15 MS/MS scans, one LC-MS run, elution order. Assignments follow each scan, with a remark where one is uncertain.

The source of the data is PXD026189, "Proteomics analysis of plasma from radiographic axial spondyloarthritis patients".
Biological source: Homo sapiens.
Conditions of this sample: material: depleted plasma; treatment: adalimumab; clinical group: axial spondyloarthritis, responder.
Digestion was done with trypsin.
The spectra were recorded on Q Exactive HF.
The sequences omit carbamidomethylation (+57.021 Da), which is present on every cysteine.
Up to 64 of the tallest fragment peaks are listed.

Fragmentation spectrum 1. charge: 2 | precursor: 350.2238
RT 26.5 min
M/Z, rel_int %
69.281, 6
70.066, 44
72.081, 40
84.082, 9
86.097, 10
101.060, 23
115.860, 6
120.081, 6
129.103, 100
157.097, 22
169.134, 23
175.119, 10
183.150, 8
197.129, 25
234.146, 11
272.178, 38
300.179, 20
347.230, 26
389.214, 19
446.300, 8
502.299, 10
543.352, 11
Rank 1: GVPVISK, probable
Assigned peaks: imm P 70.07 | imm V 72.08 | imm K-NH3 84.08 | imm L/I 86.10 | a2 129.10 | b2 157.10 | int VP-CO 169.13 | int VP 197.13 | y2 234.15 | y5^2+ 272.18 | y3 347.23 | y4 446.30 | y5 543.35

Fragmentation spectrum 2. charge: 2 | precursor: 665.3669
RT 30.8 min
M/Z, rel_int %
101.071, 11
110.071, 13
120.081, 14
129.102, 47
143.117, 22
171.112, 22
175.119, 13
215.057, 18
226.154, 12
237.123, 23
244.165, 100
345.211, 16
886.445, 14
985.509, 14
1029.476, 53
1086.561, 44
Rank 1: GRQTVSWAVTPK, probable
Assigned peaks: imm Q 101.07 | y1-H2O 129.10 | int AV-CO 143.12 | int AV 171.11 | y2-H2O 226.15 | y2 244.17 | y3 345.21 | b8 886.45 | b9 985.51 | b10 1086.56

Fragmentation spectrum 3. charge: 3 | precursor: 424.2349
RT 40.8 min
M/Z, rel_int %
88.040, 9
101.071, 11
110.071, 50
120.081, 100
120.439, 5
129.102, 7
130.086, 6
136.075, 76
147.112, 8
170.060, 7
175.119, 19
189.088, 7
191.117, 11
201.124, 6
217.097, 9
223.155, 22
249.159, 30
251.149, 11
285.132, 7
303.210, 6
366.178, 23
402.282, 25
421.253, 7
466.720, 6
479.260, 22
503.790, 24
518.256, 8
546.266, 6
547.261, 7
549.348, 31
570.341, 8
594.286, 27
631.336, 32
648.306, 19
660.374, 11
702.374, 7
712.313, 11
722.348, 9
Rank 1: HIN(deam)IDQFVRK, confident
Assigned peaks: imm D 88.04 | imm Q 101.07 | imm H 110.07 | imm F 120.08 | y1-H2O 129.10 | y1-NH3 130.09 | y1 147.11 | a2 223.16 | b2 251.15 | y2 303.21 | b3 366.18 | y3 402.28 | b4 479.26 | y4 549.35 | b5 594.29 | y5-NH3 660.37 | b6 722.35

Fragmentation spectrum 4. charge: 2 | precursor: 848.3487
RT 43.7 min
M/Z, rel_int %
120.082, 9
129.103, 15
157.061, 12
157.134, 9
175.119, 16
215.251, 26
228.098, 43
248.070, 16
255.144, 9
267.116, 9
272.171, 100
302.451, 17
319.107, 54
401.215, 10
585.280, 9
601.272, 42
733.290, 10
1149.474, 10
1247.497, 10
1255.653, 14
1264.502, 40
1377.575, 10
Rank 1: SCALDQNCQW(diox)EPR, probable
Assigned peaks: y1 175.12 | b2 248.07 | y2-NH3 255.14 | y2 272.17 | b3 319.11 | y3 401.22 | y4-H2O 601.27 | y8 1149.47 | y9 1264.50 | y10 1377.58

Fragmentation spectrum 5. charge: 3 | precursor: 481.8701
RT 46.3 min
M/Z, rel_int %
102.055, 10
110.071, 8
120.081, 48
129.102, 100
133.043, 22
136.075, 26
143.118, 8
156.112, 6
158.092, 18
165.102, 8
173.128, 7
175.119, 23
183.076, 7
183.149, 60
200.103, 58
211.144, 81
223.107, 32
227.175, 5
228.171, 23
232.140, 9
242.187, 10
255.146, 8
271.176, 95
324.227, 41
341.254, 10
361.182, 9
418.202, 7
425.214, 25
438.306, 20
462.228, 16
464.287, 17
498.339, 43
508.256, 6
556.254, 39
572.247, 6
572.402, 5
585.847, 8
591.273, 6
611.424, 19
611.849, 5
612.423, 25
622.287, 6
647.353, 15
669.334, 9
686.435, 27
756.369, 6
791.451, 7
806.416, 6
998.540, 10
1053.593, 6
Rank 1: M(ox)SDVEENNFEGR as its M+1 isotope, likely
Assigned peaks: imm E 102.06 | imm F 120.08 | y1-NH3 158.09 | y1 175.12 | y2 232.14 | y3 361.18 | y4 508.26 | y5 622.29

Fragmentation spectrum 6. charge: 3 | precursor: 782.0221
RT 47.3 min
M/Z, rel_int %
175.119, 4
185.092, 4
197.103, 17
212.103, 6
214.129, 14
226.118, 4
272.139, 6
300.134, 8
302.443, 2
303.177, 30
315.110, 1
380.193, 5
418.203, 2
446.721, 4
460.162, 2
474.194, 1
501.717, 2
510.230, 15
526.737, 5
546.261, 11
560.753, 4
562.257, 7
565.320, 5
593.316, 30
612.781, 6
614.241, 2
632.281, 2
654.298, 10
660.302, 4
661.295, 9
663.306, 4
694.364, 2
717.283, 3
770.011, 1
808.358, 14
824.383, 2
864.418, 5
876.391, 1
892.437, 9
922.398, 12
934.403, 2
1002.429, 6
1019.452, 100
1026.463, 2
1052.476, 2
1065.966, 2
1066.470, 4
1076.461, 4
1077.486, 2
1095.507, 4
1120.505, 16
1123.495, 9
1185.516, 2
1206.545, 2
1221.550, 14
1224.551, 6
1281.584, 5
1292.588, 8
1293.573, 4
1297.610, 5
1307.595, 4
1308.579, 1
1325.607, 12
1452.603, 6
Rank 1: GRPGPQPW(ox)CATTPNFDQDQR, likely; else GRPGPQP(ox)WCATTPNFDQDQR, unlikely
Positional isomers that this scan does not fully resolve.
Assigned peaks for the leading candidate: y1 175.12 | b2-NH3 197.10 | int PN 212.10 | b2 214.13 | int PQ 226.12 | int PW(ox)-CO 272.14 | int PW(ox) 300.13 | y2 303.18 | int PGPQ 380.19 | y3 418.20 | b8^2+ 446.72 | int PW(ox)C 460.16 | int PNFD 474.19 | y8-NH3^2+ 501.72 | y8^2+ 510.23 | b9^2+ 526.74 | y4 546.26 | y9^2+ 560.75 | b10^2+ 562.26 | a6 565.32 | b6 593.32 | b11^2+ 612.78 | b12-H2O^2+ 654.30 | y5 661.30 | b12^2+ 663.31 | int PNFDQD 717.28 | y6 808.36 | b8 892.44 | y7 922.40 | y8-NH3 1002.43 | y8 1019.45 | b9 1052.48 | y18^2+ 1065.97 | y18^2+ isotope 1066.47 | b19-H2O^2+ 1076.46 | a10 1095.51 | y9 1120.51 | b10 1123.50 | b11-H2O 1206.55 | y10 1221.55 | b11 1224.55 | y11 1292.59 | a12 1297.61 | b12-H2O 1307.60 | b12-NH3 1308.58 | b12 1325.61 | y12 1452.60

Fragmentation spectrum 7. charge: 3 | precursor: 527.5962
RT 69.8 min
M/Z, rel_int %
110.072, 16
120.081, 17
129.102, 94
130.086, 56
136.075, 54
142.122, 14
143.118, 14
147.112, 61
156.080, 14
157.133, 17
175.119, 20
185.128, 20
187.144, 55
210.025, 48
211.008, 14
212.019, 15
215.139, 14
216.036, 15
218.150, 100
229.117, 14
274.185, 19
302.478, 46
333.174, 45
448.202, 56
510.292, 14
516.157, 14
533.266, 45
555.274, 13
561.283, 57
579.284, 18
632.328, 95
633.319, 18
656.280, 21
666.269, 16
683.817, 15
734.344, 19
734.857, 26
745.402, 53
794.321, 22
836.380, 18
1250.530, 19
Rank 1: ITENDIQIALDDAK with a sodium ion in place of a proton (+21.982 Da); the site is not settled, probable
Assigned peaks: y1-H2O 129.10 | y1-NH3 130.09 | y1 147.11 | int IA-CO 157.13 | int IA 185.13 | a2 187.14 | b2 215.14 | y2 218.15 | int DI 229.12 | y3 333.17 | y4 448.20 | y5 561.28 | y6 632.33 | y12^2+ 683.82 | y13^2+ 734.34 | y7 745.40 | b7 836.38

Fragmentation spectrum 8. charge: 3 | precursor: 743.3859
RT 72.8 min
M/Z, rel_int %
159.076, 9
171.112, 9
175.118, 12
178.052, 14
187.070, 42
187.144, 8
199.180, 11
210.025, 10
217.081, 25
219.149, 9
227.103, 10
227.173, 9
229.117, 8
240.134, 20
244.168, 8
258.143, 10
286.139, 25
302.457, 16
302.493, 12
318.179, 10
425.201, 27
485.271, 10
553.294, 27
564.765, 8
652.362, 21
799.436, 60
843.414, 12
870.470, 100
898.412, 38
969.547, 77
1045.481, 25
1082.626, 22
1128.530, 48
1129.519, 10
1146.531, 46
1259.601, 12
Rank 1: DAVEKPQ(deam)EFTIVAFVKYDK, probable
Assigned peaks: a2 159.08 | int AV 171.11 | b2 187.07 | int PQ(deam) 227.10 | int VE 229.12 | a3 258.14 | b3 286.14 | y5-NH3^2+ 318.18 | y3 425.20 | y8^2+ 485.27 | y4 553.29 | b10-H2O^2+ 564.77 | y5 652.36 | y6 799.44 | y7 870.47 | b8 898.41 | y8 969.55 | b9 1045.48 | y9 1082.63 | b10-H2O 1128.53 | b10-NH3 1129.52 | b10 1146.53 | b11 1259.60

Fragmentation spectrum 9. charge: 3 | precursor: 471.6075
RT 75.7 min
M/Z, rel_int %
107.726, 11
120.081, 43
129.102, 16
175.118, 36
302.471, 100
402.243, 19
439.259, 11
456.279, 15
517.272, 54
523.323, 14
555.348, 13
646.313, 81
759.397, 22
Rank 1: QTIIVVLEN(deam)VQR, probable; else QTIIVVLENVQ(deam)R, unlikely
Positional isomers that this scan does not fully resolve.
Assigned peaks for the leading candidate: y1 175.12 | y3 402.24 | b4 456.28 | y4 517.27 | b5 555.35 | y5 646.31 | y6 759.40

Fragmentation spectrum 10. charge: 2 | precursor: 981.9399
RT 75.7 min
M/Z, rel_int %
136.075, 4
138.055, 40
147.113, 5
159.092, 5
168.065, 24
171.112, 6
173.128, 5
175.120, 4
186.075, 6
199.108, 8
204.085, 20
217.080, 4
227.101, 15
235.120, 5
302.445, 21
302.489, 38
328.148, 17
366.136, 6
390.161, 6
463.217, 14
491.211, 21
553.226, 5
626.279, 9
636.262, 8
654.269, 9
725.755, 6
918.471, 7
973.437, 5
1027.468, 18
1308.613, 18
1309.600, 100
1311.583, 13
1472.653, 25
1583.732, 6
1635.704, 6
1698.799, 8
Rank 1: TPEYYPNAGLIMN(deam)YCR, likely
Assigned peaks: imm Y 136.08 | a2 171.11 | y1 175.12 | b2 199.11 | int PE 227.10 | b3 328.15 | int PEY 390.16 | a4 463.22 | b4 491.21 | int PEYY 553.23 | a5 626.28 | b5-H2O 636.26 | b5 654.27 | parent-NH3^2+ 973.44 | y8 1027.47 | y11 1309.60 | y12 1472.65 | y13 1635.70

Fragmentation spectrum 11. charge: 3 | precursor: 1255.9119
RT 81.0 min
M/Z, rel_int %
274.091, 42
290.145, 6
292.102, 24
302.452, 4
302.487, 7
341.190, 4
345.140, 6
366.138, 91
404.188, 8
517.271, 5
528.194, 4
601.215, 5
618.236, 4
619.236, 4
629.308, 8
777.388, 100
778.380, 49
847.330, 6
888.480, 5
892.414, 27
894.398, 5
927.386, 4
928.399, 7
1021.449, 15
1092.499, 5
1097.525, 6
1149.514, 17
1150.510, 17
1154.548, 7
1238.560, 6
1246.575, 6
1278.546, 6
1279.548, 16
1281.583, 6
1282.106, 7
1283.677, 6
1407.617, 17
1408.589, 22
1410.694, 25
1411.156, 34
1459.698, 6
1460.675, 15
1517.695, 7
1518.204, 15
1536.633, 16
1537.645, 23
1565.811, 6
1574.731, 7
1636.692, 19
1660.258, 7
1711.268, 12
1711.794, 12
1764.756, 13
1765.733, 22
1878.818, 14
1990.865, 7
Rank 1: SQETGDLDVGGLQ(deam)ETDKIIEVEEEQ(deam)EDPYLNDR, likely; else SQETGDLDVGGLQETDKIIEVEEEQ(deam)EDPYLNDR as its M+1 isotope, unlikely
Either deamidation, or the instrument picked a heavier isotope.
Assigned peaks for the leading candidate: y2 290.15 | b3 345.14 | y3 404.19 | y4 517.27 | b6-NH3 601.22 | b6 618.24 | y6 777.39 | y7 892.41 | b9-NH3 928.40 | y8 1021.45 | y9 1150.51 | y10 1279.55 | y11 1408.59 | y24^2+ 1411.16 | y25^2+ 1460.68 | y26^2+ 1518.20 | y27^2+ 1574.73 | y13 1636.69 | y30^2+ 1711.27 | y14 1765.73 | y15 1878.82

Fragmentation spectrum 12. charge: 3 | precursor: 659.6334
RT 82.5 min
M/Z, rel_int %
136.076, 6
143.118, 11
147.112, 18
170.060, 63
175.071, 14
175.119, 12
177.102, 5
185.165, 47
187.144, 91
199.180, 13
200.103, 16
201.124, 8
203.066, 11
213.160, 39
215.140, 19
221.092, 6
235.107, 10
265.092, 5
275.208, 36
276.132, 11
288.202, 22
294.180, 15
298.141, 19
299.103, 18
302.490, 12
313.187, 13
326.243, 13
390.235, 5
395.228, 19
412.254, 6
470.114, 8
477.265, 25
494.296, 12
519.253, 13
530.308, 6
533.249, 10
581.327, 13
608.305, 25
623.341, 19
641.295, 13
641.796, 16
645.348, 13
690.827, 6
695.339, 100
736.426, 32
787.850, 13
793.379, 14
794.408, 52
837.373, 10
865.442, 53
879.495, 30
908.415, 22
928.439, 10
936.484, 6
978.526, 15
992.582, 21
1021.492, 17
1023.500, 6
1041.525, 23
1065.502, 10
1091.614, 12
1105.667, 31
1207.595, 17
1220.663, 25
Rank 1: DSITTWEILAVSMSDKK with an iron(III) ion in place of three protons (+52.911 Da); the site is not settled, probable
Assigned peaks: y1 147.11 | y2 275.21 | y3 390.24 | b4 470.11 | y4 477.27 | y5 608.31 | y6 695.34 | y7 794.41 | y8 865.44 | y9 978.53 | y10 1091.61 | y11 1220.66

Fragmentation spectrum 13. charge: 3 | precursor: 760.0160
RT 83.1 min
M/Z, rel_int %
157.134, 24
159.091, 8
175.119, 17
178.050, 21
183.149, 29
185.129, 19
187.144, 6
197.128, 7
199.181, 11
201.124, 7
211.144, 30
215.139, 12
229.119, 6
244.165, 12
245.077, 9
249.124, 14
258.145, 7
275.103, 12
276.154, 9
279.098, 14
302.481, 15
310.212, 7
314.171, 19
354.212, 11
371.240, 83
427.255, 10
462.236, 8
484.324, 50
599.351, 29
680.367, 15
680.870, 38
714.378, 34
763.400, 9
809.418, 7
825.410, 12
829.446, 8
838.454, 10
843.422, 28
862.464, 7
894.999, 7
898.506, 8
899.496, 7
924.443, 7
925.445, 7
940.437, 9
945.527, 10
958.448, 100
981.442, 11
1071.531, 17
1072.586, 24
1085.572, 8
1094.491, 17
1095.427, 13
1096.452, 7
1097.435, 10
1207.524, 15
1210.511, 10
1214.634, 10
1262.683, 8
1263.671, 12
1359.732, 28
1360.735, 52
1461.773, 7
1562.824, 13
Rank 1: ALEILQEEDLIDEDDIPVR, carrying an iron(III) ion in place of three protons (+52.911 Da) at an undetermined site, probable
Assigned peaks: a2 157.13 | y1 175.12 | int IP-CO 183.15 | b2 185.13 | int PV 197.13 | int DL-CO 201.12 | int IP 211.14 | int DL 229.12 | int ED 245.08 | int IPV 310.21 | b3 314.17 | y3-NH3 354.21 | y3 371.24 | b4 427.26 | y4 484.32 | y5 599.35 | y6 714.38 | y7-H2O 825.41 | y7 843.42 | y8-H2O 940.44 | y8 958.45 | y9 1071.53

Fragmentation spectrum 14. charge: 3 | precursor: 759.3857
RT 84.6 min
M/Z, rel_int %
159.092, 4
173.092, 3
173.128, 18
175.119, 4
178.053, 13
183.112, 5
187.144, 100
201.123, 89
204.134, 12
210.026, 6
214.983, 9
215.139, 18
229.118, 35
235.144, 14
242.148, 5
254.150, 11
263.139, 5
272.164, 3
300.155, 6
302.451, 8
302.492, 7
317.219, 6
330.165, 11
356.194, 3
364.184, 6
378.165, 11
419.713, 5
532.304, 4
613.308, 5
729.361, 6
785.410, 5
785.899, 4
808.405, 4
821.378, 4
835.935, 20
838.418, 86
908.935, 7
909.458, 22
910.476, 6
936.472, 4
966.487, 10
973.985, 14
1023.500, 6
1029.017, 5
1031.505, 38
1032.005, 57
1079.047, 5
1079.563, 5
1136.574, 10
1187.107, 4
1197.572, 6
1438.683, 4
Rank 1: unassigned

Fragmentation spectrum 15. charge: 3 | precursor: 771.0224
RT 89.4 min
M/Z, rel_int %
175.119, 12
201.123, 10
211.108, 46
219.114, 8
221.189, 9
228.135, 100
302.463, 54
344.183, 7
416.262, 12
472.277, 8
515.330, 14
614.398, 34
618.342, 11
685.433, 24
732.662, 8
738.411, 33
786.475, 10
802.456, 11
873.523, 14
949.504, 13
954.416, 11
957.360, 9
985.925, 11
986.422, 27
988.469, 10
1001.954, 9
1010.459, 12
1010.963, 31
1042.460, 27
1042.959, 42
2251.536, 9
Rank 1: VQLSNDFDEYIM(ox)AIEQTIK, carrying a calcium ion in place of two protons (+37.947 Da) at an undetermined site, possible
Assigned peaks: b2-NH3 211.11 | b2 228.14 | y4-NH3 472.28 | y5 618.34 | y7 802.46 | y8 949.50 | b8 957.36 | y16^2+ 985.93 | y17-CH4SO^2+ 1010.46 | y17^2+ 1042.46 | y17^2+ isotope 1042.96